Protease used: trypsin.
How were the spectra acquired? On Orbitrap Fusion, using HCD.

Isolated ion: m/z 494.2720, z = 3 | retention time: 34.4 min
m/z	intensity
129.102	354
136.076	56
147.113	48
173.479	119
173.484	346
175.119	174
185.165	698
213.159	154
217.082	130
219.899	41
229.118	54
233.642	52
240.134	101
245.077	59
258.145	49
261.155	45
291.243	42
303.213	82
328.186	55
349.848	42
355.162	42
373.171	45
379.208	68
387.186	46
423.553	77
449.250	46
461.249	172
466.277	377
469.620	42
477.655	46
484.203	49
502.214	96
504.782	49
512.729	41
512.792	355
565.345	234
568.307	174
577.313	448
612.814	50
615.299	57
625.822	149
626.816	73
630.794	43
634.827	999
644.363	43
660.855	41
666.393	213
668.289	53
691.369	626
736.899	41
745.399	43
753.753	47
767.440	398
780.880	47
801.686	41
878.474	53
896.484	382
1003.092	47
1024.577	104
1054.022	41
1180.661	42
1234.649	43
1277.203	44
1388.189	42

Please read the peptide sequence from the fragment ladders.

The neutral mass calculated from the precursor m/z 494.2720 and charge 3+ is 1479.794 Da.

y ladder, starting at 19.018 for water plus a proton, read from the C-terminus:
y1 175.119: +156.101 = R
y2 303.213: +128.094 = K
y3 466.277: +163.064 = Y
y4 565.345: +99.068 = V
y5 666.393: +101.048 = T
y6 767.440: +101.047 = T
y7 896.484: +129.044 = E
y8 1024.577: +128.093 = K
From the final y ion to the whole peptide (MH+): 456.22 = an unread stretch

The b series is read from the N-terminus and starts from a proton (1.007):
b2 213.159: +212.152 = a gap that could be L/I + V
b3 328.186: +115.027 = D

Joining the ladders at b 328.186 and y 1024.577: 129.05 = E

These singly charged ions give only part of the sequence: {212.152}DEKETTVYKR.

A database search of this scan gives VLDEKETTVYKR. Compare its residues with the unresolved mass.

212.152 Da is VL, whose residues add up to 212.152.
Peptide mass: 1479.793 Da (calculated).

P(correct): 99%
Ion assignments: immonium Y at 136.076, y1 at 175.119, a2 at 185.165, b2 at 213.159, internal DE-28 at 217.082, internal LD at 229.118, y3^2+ at 233.642, internal EK-18 at 240.134, internal DE at 245.077, internal EK at 258.145, y2 at 303.213, b3 at 328.186, internal DEK-18 at 355.162, internal DEK at 373.171, internal EKE at 387.186, y10^3+ at 423.553, y3-17 at 449.250, y11^3+ at 461.249, y3 at 466.277, internal DEKE at 502.214, y8^2+ at 512.792, y4 at 565.345, y9^2+ at 577.313, y10-18^2+ at 625.822, y10^2+ at 634.827, y5 at 666.393, y11^2+ at 691.369, y6 at 767.440, y7-18 at 878.474, y7 at 896.484, y8 at 1024.577